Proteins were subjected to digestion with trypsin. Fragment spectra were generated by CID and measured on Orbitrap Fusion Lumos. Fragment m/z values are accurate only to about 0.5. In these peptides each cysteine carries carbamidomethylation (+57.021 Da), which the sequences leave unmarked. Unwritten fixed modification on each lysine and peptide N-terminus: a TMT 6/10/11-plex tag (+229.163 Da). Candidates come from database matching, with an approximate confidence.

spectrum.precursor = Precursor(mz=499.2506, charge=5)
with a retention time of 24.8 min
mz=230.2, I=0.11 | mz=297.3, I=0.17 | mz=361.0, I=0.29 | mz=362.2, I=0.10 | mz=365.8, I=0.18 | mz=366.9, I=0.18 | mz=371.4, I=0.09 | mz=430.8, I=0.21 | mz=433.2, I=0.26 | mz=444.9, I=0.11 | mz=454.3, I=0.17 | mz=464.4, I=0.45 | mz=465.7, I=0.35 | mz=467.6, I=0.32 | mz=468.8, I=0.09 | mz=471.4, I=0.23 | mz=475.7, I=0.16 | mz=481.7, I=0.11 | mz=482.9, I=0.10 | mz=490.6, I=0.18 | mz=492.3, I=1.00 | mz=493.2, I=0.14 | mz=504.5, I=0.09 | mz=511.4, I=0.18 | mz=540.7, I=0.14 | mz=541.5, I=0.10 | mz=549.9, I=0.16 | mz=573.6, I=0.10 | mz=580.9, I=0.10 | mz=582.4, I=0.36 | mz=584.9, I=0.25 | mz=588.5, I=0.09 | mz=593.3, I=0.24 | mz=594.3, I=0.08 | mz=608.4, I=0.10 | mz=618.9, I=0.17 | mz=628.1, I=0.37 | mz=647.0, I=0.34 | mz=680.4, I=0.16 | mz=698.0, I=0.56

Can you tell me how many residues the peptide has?
Residue count: 15.

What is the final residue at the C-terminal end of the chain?
K (lysine).

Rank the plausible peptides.
SHTGEKPYECDHCGK
Match probability: 99%

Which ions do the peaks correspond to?
y3 2+	297.3
b5 2+	371.4
y2	433.2
b2	454.3
y9 3+	465.7
y3	593.3
y12 3+	647.0
y9 2+	698.0

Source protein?
Zinc finger protein 177 (ZNF177, Q13360), residues 305 to 319; it is shared, with other genes numbering 1.

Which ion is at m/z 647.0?
m/z 647.0 is identified as y12 3+, representing the last 12 residues (GEKPYECDHCGK), charge 3+.

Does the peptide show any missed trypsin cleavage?
The peptide contains none.